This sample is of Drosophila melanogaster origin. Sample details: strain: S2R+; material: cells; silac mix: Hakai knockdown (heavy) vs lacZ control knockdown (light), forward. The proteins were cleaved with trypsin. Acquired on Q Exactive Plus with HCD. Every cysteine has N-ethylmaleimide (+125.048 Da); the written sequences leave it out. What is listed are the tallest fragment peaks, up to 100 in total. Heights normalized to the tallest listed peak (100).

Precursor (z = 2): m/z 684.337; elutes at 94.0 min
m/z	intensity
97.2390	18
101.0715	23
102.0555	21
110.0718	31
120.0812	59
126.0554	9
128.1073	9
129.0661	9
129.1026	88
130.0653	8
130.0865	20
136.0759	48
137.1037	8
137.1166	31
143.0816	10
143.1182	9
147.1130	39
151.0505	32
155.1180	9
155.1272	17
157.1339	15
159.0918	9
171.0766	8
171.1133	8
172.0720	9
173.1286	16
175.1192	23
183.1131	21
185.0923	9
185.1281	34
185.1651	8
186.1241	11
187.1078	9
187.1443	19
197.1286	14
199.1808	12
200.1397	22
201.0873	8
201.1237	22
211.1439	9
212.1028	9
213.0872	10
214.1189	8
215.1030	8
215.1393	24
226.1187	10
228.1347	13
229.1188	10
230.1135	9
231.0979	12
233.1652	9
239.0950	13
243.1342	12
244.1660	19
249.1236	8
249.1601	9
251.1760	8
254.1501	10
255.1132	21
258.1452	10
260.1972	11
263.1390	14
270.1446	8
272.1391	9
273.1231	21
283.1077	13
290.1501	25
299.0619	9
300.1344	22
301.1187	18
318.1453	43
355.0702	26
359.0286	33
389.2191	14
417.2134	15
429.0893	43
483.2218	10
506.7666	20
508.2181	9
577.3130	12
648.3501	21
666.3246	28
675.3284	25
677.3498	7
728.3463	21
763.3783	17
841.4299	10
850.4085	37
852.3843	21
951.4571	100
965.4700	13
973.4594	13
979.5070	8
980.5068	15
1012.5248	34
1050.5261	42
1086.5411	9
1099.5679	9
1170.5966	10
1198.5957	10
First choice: [+42.0106]-QFVTSDAGTIMR [highly likely, 85%]; alternatively something unlisted [less likely, 15%]
Elemental formula: C58H94N16O20S; Bond coverage: 8 of 11; Order not fixed by the main ion series: G8-M11
Peaks accounted for: 175.12 y1, 577.31 y5, 648.35 y6, 763.38 y7, 850.41 y8, 951.46 y9, 1050.53 y10, 171.08 b1, 318.15 b2, 417.21 b3, 300.13 b2-H2O, 301.12 b2-NH3, 143.08 a1, 290.15 a2, 389.22 a3, 675.33 prec-H2O++, 212.10 int AGT-H2O, 230.11 int AGT, 101.07 Imm-Q, 120.08 Imm-F